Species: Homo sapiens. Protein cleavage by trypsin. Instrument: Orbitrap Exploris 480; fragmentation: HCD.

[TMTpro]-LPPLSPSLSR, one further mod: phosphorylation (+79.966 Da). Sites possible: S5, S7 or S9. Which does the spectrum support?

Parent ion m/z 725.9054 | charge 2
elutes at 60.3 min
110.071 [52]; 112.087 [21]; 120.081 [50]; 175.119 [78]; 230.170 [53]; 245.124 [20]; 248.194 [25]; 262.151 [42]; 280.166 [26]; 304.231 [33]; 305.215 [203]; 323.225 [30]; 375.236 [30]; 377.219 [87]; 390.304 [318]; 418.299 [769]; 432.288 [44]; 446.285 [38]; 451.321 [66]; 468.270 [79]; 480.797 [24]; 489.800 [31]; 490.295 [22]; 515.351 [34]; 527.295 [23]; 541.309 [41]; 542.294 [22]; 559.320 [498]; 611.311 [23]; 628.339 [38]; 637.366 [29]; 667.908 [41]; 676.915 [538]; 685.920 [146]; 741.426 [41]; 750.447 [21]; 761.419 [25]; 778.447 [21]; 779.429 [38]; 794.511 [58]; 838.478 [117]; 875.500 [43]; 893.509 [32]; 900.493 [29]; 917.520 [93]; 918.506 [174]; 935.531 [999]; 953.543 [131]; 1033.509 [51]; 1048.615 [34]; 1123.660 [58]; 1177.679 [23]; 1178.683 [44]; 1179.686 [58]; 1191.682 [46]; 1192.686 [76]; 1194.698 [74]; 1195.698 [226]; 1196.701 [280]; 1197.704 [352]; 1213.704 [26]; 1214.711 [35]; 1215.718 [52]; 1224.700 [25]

When tested against y5(2+) at 280.166 and y5 at 559.320, the placement at S5 holds and the placement at S7 does not. For y2 at 262.151, y3 at 375.236 and y5 at 559.320, S5 gives a match and placement on S9 gives none. Localized to S5: [TMTpro]-LPPLS[Phospho]PSLSR.

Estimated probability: 99%
Peak assignments: y9-H3PO4 at 935.531 | b1 at 418.299 | parent-H3PO4(2+) at 676.915 | y5 at 559.320 | a1 at 390.304 | cleaved tag at 305.215 | y8-H3PO4 at 838.478 | y9-H3PO4(2+) at 468.270 | y1 at 175.119 | b5-H3PO4 at 794.511 | y9 at 1033.509 | y2 at 262.151 | y5-H2O at 541.309 | y7-H3PO4 at 741.426 | y6-H3PO4 at 628.339 | b2 at 515.351 | y3 at 375.236 | y5(2+) at 280.166 | y5-NH3 at 542.294 | R-NH3 immonium at 112.087 | y2-NH3 at 245.124